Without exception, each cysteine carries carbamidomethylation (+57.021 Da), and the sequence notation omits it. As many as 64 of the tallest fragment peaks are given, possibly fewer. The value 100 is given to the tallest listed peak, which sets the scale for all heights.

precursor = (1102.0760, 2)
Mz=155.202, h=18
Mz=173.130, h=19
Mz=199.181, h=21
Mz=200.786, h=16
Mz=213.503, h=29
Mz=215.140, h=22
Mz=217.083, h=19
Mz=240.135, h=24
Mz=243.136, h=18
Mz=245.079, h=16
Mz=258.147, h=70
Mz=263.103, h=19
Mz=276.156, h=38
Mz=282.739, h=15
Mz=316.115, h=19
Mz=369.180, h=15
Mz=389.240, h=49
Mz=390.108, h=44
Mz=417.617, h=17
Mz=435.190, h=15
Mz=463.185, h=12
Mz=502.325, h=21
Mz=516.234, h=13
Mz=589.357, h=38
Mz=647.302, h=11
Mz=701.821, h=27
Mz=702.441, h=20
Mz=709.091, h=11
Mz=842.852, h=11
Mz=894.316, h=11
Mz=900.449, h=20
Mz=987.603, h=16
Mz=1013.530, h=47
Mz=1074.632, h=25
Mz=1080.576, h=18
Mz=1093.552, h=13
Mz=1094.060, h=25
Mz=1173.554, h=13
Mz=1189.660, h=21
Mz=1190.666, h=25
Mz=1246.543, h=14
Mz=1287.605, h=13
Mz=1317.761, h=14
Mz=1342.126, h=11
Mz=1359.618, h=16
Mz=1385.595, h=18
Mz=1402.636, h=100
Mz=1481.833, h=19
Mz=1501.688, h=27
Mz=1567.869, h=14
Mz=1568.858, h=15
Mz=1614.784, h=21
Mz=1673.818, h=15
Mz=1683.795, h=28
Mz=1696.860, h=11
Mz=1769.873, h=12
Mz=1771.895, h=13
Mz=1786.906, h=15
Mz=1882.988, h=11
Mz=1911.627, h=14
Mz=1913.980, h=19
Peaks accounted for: 276.156 is y2 +EK; 389.240 is y3 +L; 502.325 is y4 +L; 589.357 is y5 +S; 702.441 is y6 +L; 516.234 is b4; 900.449 is b7 +LRD; 1013.530 is b8 +I; 1173.554 is b9 +C; 1287.605 is b10 +N; 1402.636 is b11 +D; 701.821 is b11++; 1501.688 is b12 +V; 1614.784 is b13 +L; 369.180 is b3-H2O; 1385.595 is b11-NH3; 1683.795 is b14-H2O; 258.147 is a2; 1093.552 is precursor-NH3++; 215.140 is int EL-CO; 243.136 is int EL; 390.108 is int CND; 1094.060 is precursor-NH3++ isotope
Sequence: (carb)-IETELRDICNDVLSLLEK
P(correct): 35%
Close rivals: anything else - 65%
Measured neutral mass: 2202.137 Da

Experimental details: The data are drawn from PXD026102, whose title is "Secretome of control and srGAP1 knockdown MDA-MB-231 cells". The sample under study is from Homo sapiens. The proteins had been digested by trypsin. Spectra from Q Exactive HF.